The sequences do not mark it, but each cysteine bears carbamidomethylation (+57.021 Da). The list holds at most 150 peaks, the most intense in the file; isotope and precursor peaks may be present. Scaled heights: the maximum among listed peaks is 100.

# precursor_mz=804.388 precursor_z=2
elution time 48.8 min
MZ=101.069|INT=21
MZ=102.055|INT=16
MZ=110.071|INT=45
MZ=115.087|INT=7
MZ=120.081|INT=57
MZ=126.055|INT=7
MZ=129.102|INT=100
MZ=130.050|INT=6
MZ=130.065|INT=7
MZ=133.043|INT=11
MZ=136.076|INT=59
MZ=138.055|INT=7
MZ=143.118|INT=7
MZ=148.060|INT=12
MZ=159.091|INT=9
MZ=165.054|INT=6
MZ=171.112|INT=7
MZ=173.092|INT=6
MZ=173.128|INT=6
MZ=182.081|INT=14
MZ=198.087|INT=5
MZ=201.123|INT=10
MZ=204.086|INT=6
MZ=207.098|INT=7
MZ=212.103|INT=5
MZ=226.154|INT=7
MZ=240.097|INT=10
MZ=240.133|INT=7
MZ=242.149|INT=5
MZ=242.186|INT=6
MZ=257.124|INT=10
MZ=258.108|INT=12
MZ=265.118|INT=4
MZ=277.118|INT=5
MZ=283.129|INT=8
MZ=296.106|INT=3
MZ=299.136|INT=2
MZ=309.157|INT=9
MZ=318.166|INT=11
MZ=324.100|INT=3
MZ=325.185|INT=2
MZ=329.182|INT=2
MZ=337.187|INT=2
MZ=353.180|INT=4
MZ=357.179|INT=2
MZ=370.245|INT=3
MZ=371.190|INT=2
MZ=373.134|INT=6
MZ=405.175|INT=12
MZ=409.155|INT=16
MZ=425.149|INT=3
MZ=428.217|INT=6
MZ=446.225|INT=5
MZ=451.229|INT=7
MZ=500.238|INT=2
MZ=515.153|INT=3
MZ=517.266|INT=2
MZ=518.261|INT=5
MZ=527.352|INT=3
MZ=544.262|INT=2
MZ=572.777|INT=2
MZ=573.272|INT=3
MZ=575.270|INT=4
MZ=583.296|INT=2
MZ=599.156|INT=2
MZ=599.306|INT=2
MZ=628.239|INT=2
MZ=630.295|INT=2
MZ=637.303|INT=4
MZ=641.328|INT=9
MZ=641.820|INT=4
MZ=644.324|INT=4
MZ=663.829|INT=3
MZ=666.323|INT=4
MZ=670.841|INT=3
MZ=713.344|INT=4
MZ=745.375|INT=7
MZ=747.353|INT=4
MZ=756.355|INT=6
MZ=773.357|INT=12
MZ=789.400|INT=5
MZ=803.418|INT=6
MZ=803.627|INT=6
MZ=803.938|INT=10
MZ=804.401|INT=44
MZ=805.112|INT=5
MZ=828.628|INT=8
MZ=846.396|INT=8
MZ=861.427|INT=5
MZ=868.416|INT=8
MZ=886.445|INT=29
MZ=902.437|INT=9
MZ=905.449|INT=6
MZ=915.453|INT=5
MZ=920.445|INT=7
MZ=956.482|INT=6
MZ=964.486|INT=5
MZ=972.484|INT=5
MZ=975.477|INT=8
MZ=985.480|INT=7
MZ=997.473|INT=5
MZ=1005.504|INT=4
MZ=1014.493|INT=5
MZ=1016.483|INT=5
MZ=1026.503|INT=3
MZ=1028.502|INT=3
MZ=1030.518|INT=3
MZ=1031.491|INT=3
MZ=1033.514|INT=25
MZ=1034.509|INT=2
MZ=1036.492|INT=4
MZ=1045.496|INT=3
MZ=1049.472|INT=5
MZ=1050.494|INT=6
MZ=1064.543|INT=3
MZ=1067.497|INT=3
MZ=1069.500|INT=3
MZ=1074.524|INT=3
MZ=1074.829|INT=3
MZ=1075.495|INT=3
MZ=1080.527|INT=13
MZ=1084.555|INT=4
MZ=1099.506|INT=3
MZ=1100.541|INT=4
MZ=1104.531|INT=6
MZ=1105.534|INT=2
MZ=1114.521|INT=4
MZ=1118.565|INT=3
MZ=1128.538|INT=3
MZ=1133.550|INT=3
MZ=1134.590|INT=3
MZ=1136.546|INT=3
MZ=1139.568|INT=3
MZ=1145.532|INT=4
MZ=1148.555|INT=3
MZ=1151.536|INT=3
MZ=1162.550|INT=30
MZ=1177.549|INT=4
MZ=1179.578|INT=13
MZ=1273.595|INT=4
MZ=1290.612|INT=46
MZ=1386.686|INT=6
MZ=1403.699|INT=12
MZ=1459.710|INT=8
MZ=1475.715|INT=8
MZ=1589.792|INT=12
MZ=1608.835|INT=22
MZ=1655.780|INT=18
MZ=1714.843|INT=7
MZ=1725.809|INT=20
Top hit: IKQNCELFEQLGE (prob. 0.99)
Calculated mass: 1606.7661 Da | Share of listed intensity explained: 29% | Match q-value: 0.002 | From protein: Albumin (ALB, P02768) | Neutral mass: 1606.761 Da | Residues the ladder does not order: I1-K2, N4-C5
Peak assignments: y1 at 148.060, y3 at 318.166, y4 at 446.225, y5 at 575.270, b2 at 242.186, b3 at 370.245, b5 at 644.324, b6 at 773.357, b7 at 886.445, b8 at 1033.514, b8(2+) at 517.266, b9 at 1162.550, b10 at 1290.612, b11 at 1403.699, y1-H2O at 130.050, y4-H2O at 428.217, b8-NH3 at 1016.483, b9-NH3 at 1145.532, b9-H2O(2+) at 572.777, b9-NH3(2+) at 573.272, b10-NH3 at 1273.595, b10-NH3(2+) at 637.303, internal EQL-H2O at 353.180, internal EQL at 371.190, internal FEQ at 405.175, internal LFEQ at 518.261, imm Q at 101.069, imm E at 102.055, imm F at 120.081, imm C(cam) at 133.043, b8 13C at 1034.509

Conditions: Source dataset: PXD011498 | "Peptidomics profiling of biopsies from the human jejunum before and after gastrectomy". Organism of origin: Homo sapiens. Experimental condition: material: jejunum biopsy tissue; extract: peptides, guanidine HCl homogenate, acetonitrile precipitation, HLB solid phase extraction, reduced and alkylated. Digestion enzyme: none used. Instrument for these spectra: Q Exactive.